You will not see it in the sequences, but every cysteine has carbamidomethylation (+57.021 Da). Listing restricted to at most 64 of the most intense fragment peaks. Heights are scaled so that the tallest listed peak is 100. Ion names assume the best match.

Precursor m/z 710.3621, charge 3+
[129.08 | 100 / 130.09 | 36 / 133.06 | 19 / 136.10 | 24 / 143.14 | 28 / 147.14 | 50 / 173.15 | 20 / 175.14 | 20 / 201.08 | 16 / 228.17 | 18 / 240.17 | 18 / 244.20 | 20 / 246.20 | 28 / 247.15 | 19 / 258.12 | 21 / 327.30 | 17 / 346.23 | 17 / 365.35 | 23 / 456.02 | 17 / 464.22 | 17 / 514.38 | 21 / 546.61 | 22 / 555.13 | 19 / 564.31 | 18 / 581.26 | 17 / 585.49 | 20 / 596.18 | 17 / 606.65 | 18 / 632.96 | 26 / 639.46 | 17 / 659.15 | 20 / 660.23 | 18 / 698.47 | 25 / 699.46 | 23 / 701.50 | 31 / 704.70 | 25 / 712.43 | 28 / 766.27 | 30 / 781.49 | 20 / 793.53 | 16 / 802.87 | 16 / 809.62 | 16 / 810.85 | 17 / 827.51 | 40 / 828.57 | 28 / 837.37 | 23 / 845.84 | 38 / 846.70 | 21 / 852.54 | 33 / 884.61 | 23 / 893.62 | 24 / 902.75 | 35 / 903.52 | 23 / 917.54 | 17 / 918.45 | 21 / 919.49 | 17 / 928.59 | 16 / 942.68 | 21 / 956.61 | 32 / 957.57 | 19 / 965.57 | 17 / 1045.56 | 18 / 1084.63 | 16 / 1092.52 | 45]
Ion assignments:
y1-18: 129.08
y1: 147.14
y3(2+): 173.15
b2: 228.17
y2: 246.20
y3-18: 327.30
b5: 585.49
b6: 698.47
p-18(3+): 704.70
b7: 827.51
y8: 917.54
a8: 928.59
b16(2+) or y16-18(2+): 942.68
b8: 956.61
b8+i: 957.57
y9: 1045.56
b9: 1084.63
Call: ARLDELEEKQEQDAEVVK
Certainty: 99%
Mods: none
Calculated mass: 2128.0648 Da
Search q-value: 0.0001
Stretches of unproven order: A1-R2, L3-E5, E11-E15

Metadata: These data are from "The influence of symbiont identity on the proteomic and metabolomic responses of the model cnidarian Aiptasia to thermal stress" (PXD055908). The analysed material came from Exaiptasia diaphana. The digest was prepared with trypsin. For these measurements the instrument was Orbitrap Fusion Lumos and fragmentation was done by HCD. Expect fragment mass errors of up to 0.5 m/z.